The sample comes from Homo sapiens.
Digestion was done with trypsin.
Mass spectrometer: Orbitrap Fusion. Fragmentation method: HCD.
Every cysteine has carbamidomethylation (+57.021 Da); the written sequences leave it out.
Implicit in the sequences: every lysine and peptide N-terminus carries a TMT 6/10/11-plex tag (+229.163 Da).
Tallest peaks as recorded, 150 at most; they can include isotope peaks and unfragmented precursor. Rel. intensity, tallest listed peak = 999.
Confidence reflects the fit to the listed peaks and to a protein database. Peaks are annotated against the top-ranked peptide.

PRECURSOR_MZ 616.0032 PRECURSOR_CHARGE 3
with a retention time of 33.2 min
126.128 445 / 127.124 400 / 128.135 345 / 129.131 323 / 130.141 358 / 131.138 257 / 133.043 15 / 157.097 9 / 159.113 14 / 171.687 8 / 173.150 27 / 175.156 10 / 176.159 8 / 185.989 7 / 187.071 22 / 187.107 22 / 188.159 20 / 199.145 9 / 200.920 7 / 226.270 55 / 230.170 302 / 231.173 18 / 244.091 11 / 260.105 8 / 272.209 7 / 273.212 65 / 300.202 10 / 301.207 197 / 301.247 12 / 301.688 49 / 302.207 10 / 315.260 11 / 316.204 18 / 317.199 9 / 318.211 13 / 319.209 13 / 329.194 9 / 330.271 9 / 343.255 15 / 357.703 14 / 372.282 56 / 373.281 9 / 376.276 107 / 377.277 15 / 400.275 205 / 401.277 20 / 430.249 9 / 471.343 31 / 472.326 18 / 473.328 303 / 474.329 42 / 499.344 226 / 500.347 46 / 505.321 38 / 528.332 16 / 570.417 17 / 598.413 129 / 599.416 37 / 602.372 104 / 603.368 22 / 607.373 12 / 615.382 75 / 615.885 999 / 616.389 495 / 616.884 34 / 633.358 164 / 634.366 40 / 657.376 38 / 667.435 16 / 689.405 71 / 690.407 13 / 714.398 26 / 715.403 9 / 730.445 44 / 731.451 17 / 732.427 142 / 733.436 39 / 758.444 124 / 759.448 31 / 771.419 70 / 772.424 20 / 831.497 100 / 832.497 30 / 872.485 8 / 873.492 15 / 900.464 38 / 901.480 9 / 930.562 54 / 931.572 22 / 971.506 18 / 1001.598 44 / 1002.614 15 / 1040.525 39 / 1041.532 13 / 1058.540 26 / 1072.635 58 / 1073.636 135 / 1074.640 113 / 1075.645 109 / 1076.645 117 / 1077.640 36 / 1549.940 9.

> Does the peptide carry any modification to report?
No, none to report.

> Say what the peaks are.
ion	m/z
tag reporter	126.128
tag reporter	127.124
tag reporter	130.141
tag reporter	128.135
tag reporter	129.131
whole tag	230.170
tag reporter	131.138
b2	400.275
y1	376.276
y3	602.372
y4	689.405
b7	771.419
a2	372.282
y3^2	301.688
b10-H2O	1040.525
b5	657.376
y2	505.321
b8	900.464
b10	1058.540
b6	714.398
b2 M+1	401.277
b7 M+1	772.424
b9	971.506
whole tag M+1	231.173
b4	528.332
y1 M+1	377.277
b1	343.255
y4 M+1	690.407
b10-H2O M+1	1041.532
GEG internal	244.091
a1	315.260
b6 M+1	715.403
a2 M+1	373.281

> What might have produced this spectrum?
LGAGEGGEASVSPEK (prob. 99%)

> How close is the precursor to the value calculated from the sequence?
The error is -0.4 ppm relative to the theoretical m/z of 616.0035.

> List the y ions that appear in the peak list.
y1, y2, y3 and y4.